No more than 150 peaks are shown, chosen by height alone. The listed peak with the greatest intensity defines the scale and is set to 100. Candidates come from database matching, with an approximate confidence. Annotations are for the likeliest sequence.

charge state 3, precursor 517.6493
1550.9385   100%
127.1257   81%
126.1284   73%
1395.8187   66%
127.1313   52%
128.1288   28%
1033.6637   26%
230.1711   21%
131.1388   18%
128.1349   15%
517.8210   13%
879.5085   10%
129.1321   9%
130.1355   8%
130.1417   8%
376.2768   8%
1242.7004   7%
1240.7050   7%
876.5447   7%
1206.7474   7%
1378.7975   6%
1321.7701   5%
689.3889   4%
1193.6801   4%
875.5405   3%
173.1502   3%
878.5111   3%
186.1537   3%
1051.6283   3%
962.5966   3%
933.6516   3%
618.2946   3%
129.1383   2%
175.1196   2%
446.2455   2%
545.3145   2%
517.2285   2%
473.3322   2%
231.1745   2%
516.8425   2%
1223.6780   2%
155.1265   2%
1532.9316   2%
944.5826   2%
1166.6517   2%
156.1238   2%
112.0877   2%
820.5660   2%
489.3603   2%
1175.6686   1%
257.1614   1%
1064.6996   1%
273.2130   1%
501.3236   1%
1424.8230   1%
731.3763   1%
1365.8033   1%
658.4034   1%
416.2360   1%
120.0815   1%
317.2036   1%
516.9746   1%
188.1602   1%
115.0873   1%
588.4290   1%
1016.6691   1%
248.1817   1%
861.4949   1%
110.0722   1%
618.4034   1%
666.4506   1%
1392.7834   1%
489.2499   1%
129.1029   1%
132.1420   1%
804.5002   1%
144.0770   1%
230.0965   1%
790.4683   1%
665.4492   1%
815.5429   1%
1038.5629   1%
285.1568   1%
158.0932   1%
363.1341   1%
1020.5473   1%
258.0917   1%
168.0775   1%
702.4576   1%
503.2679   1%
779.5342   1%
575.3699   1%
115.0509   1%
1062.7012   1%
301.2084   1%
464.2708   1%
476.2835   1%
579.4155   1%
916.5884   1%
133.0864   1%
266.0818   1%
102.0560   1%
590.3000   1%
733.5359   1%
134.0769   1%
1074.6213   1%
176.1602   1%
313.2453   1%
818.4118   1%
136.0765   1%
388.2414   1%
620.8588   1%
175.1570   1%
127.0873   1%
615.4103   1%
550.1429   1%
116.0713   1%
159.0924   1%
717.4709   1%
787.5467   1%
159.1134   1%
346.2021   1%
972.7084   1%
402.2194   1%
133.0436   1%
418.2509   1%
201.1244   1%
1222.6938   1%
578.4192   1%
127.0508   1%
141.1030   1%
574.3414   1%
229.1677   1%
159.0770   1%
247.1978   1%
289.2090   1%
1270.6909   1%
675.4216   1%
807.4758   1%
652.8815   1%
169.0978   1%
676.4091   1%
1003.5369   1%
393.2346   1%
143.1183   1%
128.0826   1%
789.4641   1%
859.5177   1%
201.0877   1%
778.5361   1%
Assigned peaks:
- y1 +K(+229.16), 376.2768
- y2 +K(+229.16), 733.5359
- y3 +S, 820.5660
- y4 +L, 933.6516
- y5 +E, 1062.7012
- y6^2 +S, 575.3699
- y7 +G, 1206.7474
- b2 +(+229.16)-DG, 402.2194
- b3 +S, 489.2499
- b4 +E, 618.2946
- b5 +L, 731.3763
- b6 +S, 818.4118
- b7 +K(+229.16), 1175.6686
- a1, 317.2036
- a4, 590.3000
- prec, 1550.9385
- Imm-E, 102.0560
- cleaved tag, 230.1711
- tag reporter, 126.1284
- tag reporter, 127.1257
- tag reporter, 127.1313
- tag reporter, 128.1288
- tag reporter, 128.1349
- tag reporter, 129.1321
- tag reporter, 129.1383
- tag reporter, 130.1355
- tag reporter, 130.1417
- tag reporter, 131.1388
- tag reporter M+1, 132.1420
- cleaved tag M+1, 231.1745
Call: (+229.16)-DGSELSK(+229.16)K(+229.16)
Certainty: fair, 65%

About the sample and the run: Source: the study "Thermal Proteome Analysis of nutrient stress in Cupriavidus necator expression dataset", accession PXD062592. Source organism: Cupriavidus necator H16. Enzyme used for proteolysis: trypsin. Instrument = Q Exactive. The peak lists were processed by MaxQuant, which moves fragments of known charge to their 1+ m/z.